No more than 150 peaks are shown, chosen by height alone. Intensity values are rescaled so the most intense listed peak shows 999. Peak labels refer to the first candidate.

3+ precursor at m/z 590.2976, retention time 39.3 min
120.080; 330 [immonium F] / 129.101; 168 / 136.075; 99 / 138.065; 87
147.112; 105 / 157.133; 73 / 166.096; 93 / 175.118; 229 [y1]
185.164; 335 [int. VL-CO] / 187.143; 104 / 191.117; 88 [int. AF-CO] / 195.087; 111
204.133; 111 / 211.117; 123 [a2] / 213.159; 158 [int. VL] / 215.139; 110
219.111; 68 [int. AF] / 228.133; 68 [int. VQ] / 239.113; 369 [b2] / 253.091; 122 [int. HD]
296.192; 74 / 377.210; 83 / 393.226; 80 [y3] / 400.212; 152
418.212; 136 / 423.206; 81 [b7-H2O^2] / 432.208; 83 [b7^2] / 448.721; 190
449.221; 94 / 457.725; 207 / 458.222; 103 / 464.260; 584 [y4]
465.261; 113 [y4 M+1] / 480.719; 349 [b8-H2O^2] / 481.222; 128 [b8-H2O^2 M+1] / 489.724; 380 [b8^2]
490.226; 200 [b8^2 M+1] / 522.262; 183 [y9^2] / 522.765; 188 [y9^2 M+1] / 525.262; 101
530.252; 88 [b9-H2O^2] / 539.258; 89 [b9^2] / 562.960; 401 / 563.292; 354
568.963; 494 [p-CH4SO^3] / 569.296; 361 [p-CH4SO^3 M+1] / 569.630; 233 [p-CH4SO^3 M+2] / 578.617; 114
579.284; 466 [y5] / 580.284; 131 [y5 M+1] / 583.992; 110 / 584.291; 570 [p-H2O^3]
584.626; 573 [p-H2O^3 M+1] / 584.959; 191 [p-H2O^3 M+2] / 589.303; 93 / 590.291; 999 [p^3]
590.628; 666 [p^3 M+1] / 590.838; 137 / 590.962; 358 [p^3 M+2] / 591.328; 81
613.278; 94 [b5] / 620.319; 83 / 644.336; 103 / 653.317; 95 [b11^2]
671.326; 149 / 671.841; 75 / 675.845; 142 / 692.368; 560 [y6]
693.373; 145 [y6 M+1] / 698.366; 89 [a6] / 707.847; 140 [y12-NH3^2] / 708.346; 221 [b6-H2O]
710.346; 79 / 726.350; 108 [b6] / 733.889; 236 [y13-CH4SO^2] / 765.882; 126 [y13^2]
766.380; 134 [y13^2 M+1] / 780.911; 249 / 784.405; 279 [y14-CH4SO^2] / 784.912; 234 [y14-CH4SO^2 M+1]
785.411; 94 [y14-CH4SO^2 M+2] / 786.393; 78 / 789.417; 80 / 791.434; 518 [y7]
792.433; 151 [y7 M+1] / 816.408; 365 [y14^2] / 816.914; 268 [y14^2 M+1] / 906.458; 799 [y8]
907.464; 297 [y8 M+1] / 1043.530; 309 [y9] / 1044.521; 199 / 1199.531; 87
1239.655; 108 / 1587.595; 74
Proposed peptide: HTVQM[Oxidation]LHDVLDAFAR
Probability correct: 99%
Mods: oxidation on M5
Elemental formula: C77H121N23O23S
Calculated monoisotopic mass: 1767.8726 Da
Explained intensity: 75%
Bond coverage: 11 of 14
Order not fixed by the main ion series: V3-M5, F13-A14

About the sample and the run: The digest was prepared with trypsin. Data were collected with HCD fragmentation on Orbitrap Exploris 480.